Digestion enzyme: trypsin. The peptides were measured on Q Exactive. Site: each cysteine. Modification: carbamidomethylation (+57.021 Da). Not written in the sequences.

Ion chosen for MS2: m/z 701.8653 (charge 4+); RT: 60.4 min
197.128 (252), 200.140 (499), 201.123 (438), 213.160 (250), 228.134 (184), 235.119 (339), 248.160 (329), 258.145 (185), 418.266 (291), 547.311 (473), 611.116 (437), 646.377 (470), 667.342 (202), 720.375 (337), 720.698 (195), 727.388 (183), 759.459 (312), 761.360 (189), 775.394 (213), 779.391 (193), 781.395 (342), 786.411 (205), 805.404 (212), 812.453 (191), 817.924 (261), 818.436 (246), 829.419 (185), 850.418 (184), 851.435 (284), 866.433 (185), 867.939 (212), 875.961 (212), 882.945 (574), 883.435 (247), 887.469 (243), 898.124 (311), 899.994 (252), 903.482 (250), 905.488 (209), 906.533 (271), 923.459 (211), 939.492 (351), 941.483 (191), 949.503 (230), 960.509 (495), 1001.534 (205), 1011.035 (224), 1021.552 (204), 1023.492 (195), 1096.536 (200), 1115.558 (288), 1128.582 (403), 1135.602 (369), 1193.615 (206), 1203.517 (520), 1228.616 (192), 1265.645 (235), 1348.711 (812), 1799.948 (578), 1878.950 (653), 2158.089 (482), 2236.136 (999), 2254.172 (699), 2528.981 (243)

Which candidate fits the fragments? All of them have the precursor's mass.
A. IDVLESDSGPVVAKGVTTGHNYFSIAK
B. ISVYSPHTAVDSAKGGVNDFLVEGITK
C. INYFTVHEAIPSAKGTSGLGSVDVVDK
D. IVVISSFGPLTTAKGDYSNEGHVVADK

B

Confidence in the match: very strong
Fragment annotation: 1348.71 = y13; 960.51 = y19++; 2158.09 = y21; 547.31 = y5; 646.38 = y6; 201.12 = b2; 1135.60 = y10; 781.40 = y23+++; 720.38 = b21+++; 248.16 = y2; 759.46 = y7; 418.27 = y4; 906.53 = y8; 883.44 = b18-H2O++; 1011.04 = y20++; 1021.55 = y9; 1023.49 = b20++; 866.43 = y17-H2O++